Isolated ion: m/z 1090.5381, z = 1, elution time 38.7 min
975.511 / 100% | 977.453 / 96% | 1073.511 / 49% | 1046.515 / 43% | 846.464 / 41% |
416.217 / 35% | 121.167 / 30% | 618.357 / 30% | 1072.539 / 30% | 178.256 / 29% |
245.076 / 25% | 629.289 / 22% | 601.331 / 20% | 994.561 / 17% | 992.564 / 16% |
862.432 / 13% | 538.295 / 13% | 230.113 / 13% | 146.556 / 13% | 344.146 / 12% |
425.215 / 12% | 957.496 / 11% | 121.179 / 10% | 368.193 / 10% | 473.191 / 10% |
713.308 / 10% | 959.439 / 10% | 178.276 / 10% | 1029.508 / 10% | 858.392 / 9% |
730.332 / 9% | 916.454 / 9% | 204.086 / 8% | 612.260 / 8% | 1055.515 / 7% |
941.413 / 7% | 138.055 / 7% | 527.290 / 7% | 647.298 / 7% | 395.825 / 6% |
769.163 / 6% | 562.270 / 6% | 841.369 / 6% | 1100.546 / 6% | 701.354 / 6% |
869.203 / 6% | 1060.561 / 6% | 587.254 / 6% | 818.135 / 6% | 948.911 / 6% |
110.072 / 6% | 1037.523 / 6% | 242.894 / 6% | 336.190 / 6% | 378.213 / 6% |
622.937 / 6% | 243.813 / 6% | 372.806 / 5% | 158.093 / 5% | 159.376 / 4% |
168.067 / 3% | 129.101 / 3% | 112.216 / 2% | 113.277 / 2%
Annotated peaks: 618.36 is y5; 846.46 is y7; 975.51 is y8; 245.08 is b2; 344.15 is b3; 473.19 is b4; 629.29 is b5; 730.33 is b6; 858.39 is b7; 959.44 is b8; 601.33 is y5-NH3; 957.50 is y8-H2O; 612.26 is b5-NH3; 713.31 is b6-NH3; 841.37 is b7-NH3; 1072.54 is precursor-H2O; 1073.51 is precursor-NH3; 230.11 is int(TQ)
Best candidate: DEVERTQTL [almost certain, 99%]
PTMs: none
Molecular formula: C44H75N13O19
Monoisotopic mass: 1089.5302 Da
Precursor error: +0.6 ppm
Intensity explained: 44%
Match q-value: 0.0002
Source protein: Kinesin-like protein KIF15 (KIF15, Q9NS87)
Residues: 1289-1297
Organism: Homo sapiens
Neutral mass: 1089.531 Da

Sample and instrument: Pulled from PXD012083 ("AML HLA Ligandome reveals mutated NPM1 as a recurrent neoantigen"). In terms of species, the sample is from Homo sapiens. Sample conditions: clinical group: acute myeloid leukemia; extract: HLA-bound peptides (immunoprecipitation). Enzyme: none (no digestion step). The fragments were produced by HCD.